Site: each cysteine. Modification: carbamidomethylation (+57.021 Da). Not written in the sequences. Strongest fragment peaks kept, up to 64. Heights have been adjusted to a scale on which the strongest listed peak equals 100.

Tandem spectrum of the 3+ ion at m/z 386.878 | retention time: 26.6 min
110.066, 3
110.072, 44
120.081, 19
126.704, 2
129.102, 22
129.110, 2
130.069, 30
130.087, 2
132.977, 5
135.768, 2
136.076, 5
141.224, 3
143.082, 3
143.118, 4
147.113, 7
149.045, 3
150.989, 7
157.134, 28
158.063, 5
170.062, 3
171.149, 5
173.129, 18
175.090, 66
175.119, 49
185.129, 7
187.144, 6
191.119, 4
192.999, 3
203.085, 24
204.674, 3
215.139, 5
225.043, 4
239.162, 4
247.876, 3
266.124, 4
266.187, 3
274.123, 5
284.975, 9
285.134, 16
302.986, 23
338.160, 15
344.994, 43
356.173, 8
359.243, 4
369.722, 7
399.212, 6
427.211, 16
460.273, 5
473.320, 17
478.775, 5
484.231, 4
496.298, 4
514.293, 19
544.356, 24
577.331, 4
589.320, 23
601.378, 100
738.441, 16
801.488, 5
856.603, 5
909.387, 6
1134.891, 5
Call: MAAFHGAGLKR
P(correct): 99%
Could also be: -
Modifications: none; Chemical formula: C51H83N17O12S; Share of listed intensity explained: 55%; Cleavages seen: 8 of 10; Residues whose order the peaks leave open: G8-K10
Assignments: 175.119 is y1, 473.320 is y4, 544.356 is y5, 601.378 is y6, 738.441 is y7, 369.722 is y7^2, 478.775 is y9^2, 514.293 is y10^2, 203.085 is b2, 274.123 is b3, 175.090 is a2, 143.082 is int. AA, 266.124 is int. HGA, 285.134 is int. FH, 356.173 is int. AFH, 427.211 is int. AAFH, 110.072 is immonium H, 120.081 is immonium F

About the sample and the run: Taxonomy: Homo sapiens. Digestion protease: trypsin. Fragmentation type: HCD.